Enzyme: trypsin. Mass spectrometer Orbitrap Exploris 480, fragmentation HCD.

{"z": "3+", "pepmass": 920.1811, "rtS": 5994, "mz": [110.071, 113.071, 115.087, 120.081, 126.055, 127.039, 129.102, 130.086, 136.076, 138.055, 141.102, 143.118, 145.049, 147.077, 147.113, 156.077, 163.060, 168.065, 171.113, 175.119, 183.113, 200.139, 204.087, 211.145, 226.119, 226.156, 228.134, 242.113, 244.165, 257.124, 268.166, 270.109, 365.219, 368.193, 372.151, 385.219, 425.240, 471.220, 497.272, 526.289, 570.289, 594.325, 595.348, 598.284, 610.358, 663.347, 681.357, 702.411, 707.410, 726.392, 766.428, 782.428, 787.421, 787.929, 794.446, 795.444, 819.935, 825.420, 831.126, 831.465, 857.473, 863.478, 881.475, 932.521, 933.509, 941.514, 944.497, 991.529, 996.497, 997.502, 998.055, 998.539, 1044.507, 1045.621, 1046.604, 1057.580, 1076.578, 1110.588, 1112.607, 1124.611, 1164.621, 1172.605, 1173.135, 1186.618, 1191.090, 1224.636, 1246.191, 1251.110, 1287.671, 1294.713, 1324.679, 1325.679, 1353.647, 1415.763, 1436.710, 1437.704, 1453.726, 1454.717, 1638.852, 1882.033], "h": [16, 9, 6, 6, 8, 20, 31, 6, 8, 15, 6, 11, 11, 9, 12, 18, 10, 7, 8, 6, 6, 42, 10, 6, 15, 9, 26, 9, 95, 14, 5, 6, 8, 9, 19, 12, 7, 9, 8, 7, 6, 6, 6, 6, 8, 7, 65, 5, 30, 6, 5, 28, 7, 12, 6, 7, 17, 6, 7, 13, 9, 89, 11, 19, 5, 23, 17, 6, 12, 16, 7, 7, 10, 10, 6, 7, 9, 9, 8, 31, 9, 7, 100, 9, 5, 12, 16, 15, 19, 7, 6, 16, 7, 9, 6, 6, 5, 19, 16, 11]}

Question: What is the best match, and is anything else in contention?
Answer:
- VAPPGLTQIPQIQKTEIAFRPNDPK: 99%

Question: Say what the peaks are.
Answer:
imm. F	120.08
y1-H2O	129.10
y1-NH3	130.09
a2	143.12
y1	147.11
b2	171.11
y2-H2O	226.16
y2	244.17
b3	268.17
b4	365.22
internal PGLTQ	497.27
y5	570.29
internal PPGLTQ	594.33
internal PGLTQI	610.36
y6	726.39
y22(3+)	831.13
y22(3+) 13C	831.47
y23(3+)	863.48
y16(2+)	941.51
y8	944.50
y17(2+)	998.06
y9	1057.58
y19(2+)	1112.61
y10	1186.62
y22(2+)	1246.19
y11	1287.67
y23(2+)	1294.71
y12	1415.76
y16	1882.03